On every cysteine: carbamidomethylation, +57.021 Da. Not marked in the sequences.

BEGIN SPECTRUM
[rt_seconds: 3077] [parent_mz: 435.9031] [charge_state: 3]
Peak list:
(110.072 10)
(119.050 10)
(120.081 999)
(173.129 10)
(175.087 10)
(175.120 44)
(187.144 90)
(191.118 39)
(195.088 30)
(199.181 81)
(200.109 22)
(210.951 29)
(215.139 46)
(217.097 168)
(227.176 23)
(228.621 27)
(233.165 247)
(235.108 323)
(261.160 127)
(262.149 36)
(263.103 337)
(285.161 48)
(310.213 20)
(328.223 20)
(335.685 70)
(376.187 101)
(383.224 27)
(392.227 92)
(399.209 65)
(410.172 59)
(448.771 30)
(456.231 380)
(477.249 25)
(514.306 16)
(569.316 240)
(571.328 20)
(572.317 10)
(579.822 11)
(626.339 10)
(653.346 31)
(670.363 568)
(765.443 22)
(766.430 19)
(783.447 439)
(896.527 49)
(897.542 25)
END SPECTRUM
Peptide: FDFIITIGHSR
Posterior probability: 0.99
Lower-ranked matches: -
Molecular formula: C61H92N16O16; Monoisotopic mass: 1304.6877 Da; Mass error: -0.2 ppm; Cleavages seen: 10 of 10; Precursor neutral mass: 1304.687 Da; Order not shown by the fragments: none
Matched peaks:
ion	m/z
immonium H	110.072
immonium F	120.081
y1+	175.120
internal IT-CO	187.144
internal GH	195.088
internal II-CO	199.181
y3++	200.109
internal IT	215.139
internal II	227.176
y4++	228.621
internal FI-CO	233.165
a2+	235.108
internal FI	261.160
y2+	262.149
b2+	263.103
y5++	285.161
internal IIT-H2O	310.213
internal IIT	328.223
y6++	335.685
internal DFI	376.187
y7-H2O++	383.224
y7++	392.227
y3+	399.209
b3+	410.172
y8++	448.771
y4+	456.231
y5+	569.316
y10++	579.822
y6+	670.363
y7-H2O+	765.443
y7-NH3+	766.430
y7+	783.447
y8+	896.527

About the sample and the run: The analysed material came from Homo sapiens. The technique used to fragment the peptides was HCD.